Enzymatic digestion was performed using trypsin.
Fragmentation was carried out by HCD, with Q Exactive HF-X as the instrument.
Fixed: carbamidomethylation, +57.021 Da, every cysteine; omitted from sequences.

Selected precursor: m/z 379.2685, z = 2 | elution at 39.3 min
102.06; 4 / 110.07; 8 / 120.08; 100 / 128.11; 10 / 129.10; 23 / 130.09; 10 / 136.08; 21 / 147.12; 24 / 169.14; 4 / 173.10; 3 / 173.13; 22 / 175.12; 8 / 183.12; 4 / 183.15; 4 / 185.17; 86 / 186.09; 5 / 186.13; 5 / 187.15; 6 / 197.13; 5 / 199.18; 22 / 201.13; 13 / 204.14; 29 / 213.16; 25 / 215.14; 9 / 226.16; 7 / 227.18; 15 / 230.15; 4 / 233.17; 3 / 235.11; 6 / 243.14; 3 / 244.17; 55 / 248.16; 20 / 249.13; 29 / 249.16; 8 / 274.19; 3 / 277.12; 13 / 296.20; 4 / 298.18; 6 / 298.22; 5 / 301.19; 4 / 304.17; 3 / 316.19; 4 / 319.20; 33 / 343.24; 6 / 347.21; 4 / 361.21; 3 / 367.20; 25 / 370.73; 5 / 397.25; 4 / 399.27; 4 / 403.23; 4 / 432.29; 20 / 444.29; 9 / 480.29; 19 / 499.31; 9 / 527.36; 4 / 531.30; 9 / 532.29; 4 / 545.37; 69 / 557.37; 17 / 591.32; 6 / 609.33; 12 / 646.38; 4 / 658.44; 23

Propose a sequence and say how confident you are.
VIIIATK (0.99)

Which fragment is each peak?
147.12 is y(1); 248.16 is y(2); 319.20 is y(3); 432.29 is y(4); 545.37 is y(5); 213.16 is b(2); 129.10 is y(1)-H2O; 130.09 is y(1)-NH3; 230.15 is y(2)-H2O; 301.19 is y(3)-H2O; 527.36 is y(5)-H2O; 185.17 is a(2); 298.22 is internal IIA; 399.27 is internal IIAT

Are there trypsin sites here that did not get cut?
The peptide contains none.